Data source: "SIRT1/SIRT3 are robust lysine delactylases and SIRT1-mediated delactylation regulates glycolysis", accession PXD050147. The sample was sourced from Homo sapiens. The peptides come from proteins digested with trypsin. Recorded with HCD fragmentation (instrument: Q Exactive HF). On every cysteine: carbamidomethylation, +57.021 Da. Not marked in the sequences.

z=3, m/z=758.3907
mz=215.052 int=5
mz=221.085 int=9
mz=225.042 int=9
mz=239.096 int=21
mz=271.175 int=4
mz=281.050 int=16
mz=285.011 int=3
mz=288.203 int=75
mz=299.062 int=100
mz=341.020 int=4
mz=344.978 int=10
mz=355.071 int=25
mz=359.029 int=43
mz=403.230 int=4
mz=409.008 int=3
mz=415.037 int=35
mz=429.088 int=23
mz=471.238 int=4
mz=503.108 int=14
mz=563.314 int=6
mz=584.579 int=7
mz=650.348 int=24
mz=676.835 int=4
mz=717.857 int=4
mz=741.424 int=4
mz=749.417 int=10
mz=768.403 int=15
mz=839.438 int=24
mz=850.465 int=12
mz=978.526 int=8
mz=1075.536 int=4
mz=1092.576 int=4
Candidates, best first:
1. RPVSGVGDAPGTSNGATVSSTK[+72.0211]R	low
Observed mass: 2272.150 Da
Assigned peaks:
563.31 → y4
650.35 → y5
676.84 → b15++
717.86 → y14++
749.42 → y6
768.40 → b8
839.44 → b9
850.47 → y7
978.53 → y9
1075.54 → y10-NH3
1092.58 → y10